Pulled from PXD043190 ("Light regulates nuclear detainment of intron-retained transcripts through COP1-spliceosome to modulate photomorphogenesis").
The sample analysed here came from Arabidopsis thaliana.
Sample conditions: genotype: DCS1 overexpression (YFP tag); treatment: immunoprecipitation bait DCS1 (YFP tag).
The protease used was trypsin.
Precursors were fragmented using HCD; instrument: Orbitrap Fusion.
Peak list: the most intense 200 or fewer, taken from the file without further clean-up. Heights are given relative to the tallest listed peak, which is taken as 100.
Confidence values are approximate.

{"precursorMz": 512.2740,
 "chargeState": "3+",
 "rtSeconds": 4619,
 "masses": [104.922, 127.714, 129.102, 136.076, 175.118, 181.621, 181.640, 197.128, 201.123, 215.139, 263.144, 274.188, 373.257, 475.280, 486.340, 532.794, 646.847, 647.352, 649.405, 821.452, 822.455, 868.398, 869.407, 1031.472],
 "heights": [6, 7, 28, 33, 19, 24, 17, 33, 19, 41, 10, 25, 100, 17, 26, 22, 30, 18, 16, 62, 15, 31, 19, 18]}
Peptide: ELDLDKGDYIVVR
Match confidence: high
PTMs: none | Monoisotopic mass: 1533.8039 Da | Precursor error: -2.4 ppm | Bond coverage: 9 of 12 | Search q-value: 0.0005 | Species: Arabidopsis thaliana | Observed mass: 1533.800 Da
Fragment annotation:
136.076 immonium Y
175.118 y1
215.139 a2
274.188 y2
373.257 y3
475.280 y8^2+
486.340 y4
532.794 y9^2+
646.847 y11^2+
647.352 y11^2+ 13C
649.405 y5
821.452 y7
822.455 y7 13C
868.398 b8-H2O
869.407 b8-H2O 13C
1031.472 b9-H2O